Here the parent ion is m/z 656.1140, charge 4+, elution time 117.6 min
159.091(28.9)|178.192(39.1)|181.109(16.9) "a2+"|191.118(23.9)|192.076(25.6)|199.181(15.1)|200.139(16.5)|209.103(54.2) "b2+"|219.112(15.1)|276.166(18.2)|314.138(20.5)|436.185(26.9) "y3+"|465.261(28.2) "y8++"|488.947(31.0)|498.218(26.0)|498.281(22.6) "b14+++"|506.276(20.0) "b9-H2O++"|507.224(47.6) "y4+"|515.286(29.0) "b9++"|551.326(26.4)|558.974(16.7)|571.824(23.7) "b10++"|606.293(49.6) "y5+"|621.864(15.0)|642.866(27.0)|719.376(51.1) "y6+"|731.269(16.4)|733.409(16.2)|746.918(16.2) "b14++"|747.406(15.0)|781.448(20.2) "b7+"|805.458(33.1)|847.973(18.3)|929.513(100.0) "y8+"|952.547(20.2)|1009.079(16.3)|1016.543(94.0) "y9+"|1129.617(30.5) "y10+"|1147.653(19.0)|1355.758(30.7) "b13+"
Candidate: AHGVRFIFTLVGGHISPLLVAC[+57.0215]EK
Confidence: secure, 99%
Not ruled out: none found
PTMs: carbamidomethylation on C22
Formula: C121H193N33O30S
Calculated mass: 2620.4312 Da
Mass error: -1.6 ppm
Share of listed intensity explained: 57%
Cleavages seen: 12 of 23
Protein match: 2-hydroxyacyl-CoA lyase 2 (ILVBL, A1L0T0)
Organism: Homo sapiens
Neutral mass: 2620.427 Da
Residues whose order the peaks leave open: A1-H2, G3-I7, F8-T9, V11-G13, P17-L18, C22-K24

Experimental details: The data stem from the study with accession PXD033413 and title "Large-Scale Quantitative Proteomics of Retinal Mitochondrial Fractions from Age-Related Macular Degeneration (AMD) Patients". The sample comes from Homo sapiens. The sample: material: retinal pigment epithelium, organelle-enriched fraction; clinical group: early AMD (Minnesota Grading System stage 2). Digestion enzyme: trypsin. What were the spectra measured on? Orbitrap Fusion Lumos.